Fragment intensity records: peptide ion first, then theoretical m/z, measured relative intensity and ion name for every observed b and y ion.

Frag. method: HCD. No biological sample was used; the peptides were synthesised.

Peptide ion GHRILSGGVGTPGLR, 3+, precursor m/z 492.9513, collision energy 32
175.12 32 y1
195.09 9 b2
221.64 45 y4++
232.64 4 b4++
272.17 5 y5++
289.18 10 b5++
332.70 7 b6++
345.22 9 y3
351.19 8 b3
361.21 7 b7++
389.72 54 b8++
439.25 20 b9++
442.28 100 y4
464.27 6 b4
467.76 18 b10++
518.29 8 b11++
543.32 15 y5
577.36 9 b5
600.35 98 y6
641.88 9 y13++
721.41 9 b7
756.44 5 y8
778.43 56 b8
813.46 8 y9
877.50 5 b9
900.49 8 y10
934.52 11 b10

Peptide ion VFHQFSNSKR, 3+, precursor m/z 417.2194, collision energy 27
175.12 18 y1
195.63 3 y3++
247.14 6 b2
296.16 4 y5++
303.21 6 y2
369.70 6 y6++
384.20 50 b3
390.25 17 y3
433.73 11 y7++
502.26 100 y8++
504.29 19 y4
512.26 4 b4
575.79 43 y9++
591.32 15 y5
738.39 23 y6
866.45 23 y7

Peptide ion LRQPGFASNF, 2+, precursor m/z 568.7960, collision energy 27
166.09 34 y1
270.19 18 b2
276.67 1 b5++
280.13 42 y2
350.20 12 b6++
367.16 16 y3
385.72 42 b7++
398.25 46 b3
429.24 24 b8++
438.20 7 y4
486.26 13 b9++
495.30 3 b4
552.33 21 b5
585.27 2 y5
642.29 1 y6
699.39 78 b6
739.34 24 y7
770.43 100 b7
857.46 72 b8
867.40 4 y8
971.51 47 b9
1023.50 3 y9

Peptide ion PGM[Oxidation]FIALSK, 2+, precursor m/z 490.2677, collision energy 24
147.11 60 y1
155.08 71 b2
234.14 73 y2
302.12 57 b3
347.23 20 y3
413.23 31 y7++
418.27 56 y4
449.19 23 b4
531.35 25 y5
562.27 29 b5
633.31 50 b6
678.42 68 y6
746.39 27 b7
825.45 39 y7
833.42 12 b8
882.48 100 y8

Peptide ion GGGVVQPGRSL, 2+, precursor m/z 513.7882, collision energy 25
115.05 1 b2
132.10 1 y1
172.07 3 b3
219.13 2 y2
265.16 1 y5++
271.14 39 b4
329.19 2 y6++
370.21 26 b5
375.24 1 y3
378.72 5 y7++
404.72 1 b9++
428.26 1 y8++
432.26 3 y4
448.24 1 b10++
456.77 1 y9++
485.28 1 y10++
498.27 17 b6
529.31 100 y5
595.32 1 b7
652.34 1 b8
657.37 44 y6
756.44 37 y7
808.44 2 b9
855.50 1 y8
895.47 1 b10
912.53 1 y9

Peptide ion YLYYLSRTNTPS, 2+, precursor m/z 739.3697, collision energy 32
203.10 100 y2
277.15 83 b2
304.15 9 y3
440.22 35 b3
603.28 3 b4
638.32 1 b10++
675.34 11 y6
762.37 56 y7
875.46 65 y8
959.50 6 b7
1038.52 71 y9
1060.55 3 b8
1174.59 9 b9
1201.58 70 y10
1275.64 21 b10

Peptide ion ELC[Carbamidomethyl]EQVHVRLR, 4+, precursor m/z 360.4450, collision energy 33
175.12 90 y1
222.66 5 y3++
227.48 11 y5+++
243.13 2 b2
272.19 35 y4++
288.20 13 y2
340.72 100 y5++
390.25 75 y6++
399.55 2 y9+++
444.30 7 y3
454.28 60 y7++
518.80 37 y8++
543.37 5 y4
598.82 9 y9++
680.43 8 y5

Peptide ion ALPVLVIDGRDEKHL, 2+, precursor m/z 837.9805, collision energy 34
185.13 17 b2
269.16 88 y2
282.18 31 b3
381.25 37 b4
494.33 16 b5
526.30 12 y4
591.32 11 y10++
647.86 18 y11++
745.92 94 y13++
854.45 82 y7
969.47 45 y8
1082.56 91 y9
1181.63 97 y10
1294.71 100 y11
1393.78 21 y12
1406.80 51 b13
1490.83 34 y13

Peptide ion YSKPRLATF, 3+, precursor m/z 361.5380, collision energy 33
166.09 100 y1
251.10 10 b2
267.13 5 y2
316.68 15 b5++
373.22 5 b6++
408.74 10 b7++
459.26 1 b8++
632.35 5 b5
704.41 31 y6
745.44 4 b6
816.47 10 b7

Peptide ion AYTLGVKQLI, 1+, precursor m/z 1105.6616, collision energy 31
235.11 13 b2
336.16 33 b3
373.24 9 y3
501.34 84 y4
506.26 50 b5
600.41 7 y5
605.33 46 b6
657.43 20 y6
733.42 12 b7
770.51 9 y7
861.48 100 b8
871.56 11 y8
974.57 56 b9